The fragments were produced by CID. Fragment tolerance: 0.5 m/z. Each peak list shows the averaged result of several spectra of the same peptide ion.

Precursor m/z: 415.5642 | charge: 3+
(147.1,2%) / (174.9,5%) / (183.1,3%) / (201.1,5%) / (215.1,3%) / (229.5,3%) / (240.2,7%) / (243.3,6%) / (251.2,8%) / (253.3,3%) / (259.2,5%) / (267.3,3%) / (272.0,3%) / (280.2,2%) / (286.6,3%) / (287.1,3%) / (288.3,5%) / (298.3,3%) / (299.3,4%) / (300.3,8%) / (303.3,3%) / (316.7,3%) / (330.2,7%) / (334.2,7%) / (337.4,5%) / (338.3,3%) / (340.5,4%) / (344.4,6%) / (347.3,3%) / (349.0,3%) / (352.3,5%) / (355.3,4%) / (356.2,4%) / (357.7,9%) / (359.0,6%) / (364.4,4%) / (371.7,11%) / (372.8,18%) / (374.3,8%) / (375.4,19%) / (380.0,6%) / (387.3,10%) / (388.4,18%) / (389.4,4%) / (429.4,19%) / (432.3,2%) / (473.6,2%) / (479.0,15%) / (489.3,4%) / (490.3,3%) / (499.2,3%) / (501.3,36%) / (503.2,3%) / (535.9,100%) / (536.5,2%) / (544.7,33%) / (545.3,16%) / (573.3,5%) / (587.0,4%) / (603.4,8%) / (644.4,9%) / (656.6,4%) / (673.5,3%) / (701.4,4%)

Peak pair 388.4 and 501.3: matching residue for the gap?
The match is leucine or isoleucine (L/I): gap 112.9, residue mass 113.1.

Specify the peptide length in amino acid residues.
It has 12 residues.

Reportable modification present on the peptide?
No modification to report.

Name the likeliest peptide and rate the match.
1. GVMVGQTAIVNR [0.99]

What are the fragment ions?
388.4 → y3+
501.3 → y4+
544.7 → y10++
288.3 → b3+
387.3 → b4+
372.8 → b8++
429.4 → b9++
479.0 → b10++
535.9 → b11++
389.4 → y3+ 13C

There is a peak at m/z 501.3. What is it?
What appears at m/z 501.3 is y4+, namely the last 4 residues (IVNR), charge 1+.

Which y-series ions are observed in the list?
y3, y4 and y10.